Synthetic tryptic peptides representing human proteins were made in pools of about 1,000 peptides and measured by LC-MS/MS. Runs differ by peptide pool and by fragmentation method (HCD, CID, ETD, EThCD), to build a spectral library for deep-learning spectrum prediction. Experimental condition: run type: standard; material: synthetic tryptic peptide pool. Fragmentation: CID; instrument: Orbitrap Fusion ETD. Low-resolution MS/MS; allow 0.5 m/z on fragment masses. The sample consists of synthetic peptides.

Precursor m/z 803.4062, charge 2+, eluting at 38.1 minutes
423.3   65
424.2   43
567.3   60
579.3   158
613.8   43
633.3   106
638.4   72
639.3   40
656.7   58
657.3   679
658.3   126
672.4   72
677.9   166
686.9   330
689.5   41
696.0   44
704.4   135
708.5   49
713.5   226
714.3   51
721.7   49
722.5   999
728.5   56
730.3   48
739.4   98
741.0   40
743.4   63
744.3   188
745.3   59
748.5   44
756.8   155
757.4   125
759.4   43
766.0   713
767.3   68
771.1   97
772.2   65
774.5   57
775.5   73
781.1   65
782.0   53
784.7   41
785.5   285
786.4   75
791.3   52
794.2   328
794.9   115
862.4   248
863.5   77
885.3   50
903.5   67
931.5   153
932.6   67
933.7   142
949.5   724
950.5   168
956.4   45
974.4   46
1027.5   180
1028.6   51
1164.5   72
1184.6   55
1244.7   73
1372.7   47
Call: GASLLHPWSPPTQASG
Confidence: almost certain, 99%
Could also be: none in contention
Modified residues: none; Formula: C72H108N20O22; Monoisotopic mass: 1604.7947 Da; Cleavages seen: 8 of 15; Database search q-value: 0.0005; Peptide ends: one end was not made by the enzyme; Residues the ladder does not order: G1-A2, P7-W8, P10-T12, Q13-A14, S15-G16
Assigned peaks:
722.5  b14(2+)
949.5  b9
766.0  b15(2+) or y15-18(2+)
657.3  y7
686.9  b13(2+) or y13-18(2+)
794.2  p-18(2+)
862.4  b8
744.3  y8
1027.5  y10
950.5  b9 13C
677.9  b13-18(2+)
579.3  b6
931.5  b9-18
739.4  y14(2+)
863.5  b8 13C
1244.7  b12
1164.5  y11
932.6  b9-18 13C
745.3  y8 13C
696.0  y13(2+)